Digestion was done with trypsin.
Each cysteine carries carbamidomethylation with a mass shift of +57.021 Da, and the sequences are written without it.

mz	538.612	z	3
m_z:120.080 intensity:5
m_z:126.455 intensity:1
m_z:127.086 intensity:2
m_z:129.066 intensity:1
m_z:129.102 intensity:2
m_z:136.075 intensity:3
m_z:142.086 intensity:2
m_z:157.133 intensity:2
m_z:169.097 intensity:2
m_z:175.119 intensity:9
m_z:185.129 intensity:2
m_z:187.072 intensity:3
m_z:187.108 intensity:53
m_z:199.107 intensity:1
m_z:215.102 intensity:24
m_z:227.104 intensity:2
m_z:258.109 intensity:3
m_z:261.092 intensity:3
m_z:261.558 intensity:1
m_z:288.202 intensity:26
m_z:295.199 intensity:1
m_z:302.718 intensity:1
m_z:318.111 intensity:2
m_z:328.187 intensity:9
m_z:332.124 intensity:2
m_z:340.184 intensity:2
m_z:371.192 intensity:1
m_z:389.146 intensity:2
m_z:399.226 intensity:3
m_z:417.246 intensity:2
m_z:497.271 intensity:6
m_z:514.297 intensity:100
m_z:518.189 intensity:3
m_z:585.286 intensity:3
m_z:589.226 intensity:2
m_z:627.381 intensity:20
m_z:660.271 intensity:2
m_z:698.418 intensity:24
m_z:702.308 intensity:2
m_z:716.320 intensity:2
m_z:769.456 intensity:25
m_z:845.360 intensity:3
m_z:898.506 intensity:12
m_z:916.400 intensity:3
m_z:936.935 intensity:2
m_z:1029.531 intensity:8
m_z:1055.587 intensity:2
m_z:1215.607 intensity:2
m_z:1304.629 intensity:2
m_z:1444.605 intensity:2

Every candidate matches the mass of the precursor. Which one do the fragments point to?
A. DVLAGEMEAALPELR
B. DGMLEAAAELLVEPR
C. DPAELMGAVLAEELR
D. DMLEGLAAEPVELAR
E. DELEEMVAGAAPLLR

A, i.e. DVLAGEMEAALPELR. Matched b and y ions stand at 17 for A, 1 for B, 3 for C, 1 for D and 2 for E.

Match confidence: 0.99
What each peak is: int AG at 129.066, int LA-CO at 157.133, y1 at 175.119, int LA at 185.129, int GE at 187.072, a2 at 187.108, int PE-CO at 199.107, b2 at 215.102, int PE at 227.104, int AGE at 258.109, int EM at 261.092, y2 at 288.202, int GEM at 318.111, b3 at 328.187, int MEA at 332.124, int LPE at 340.184, int LAGE at 371.192, int AGEM at 389.146, b4 at 399.226, y3 at 417.246, y4-NH3 at 497.271, y4 at 514.297, b6 at 585.286, y5 at 627.381, y6 at 698.418, b7 at 716.320, y7 at 769.456, b8 at 845.360, y8 at 898.506, b9 at 916.400, y9 at 1029.531, y11 at 1215.607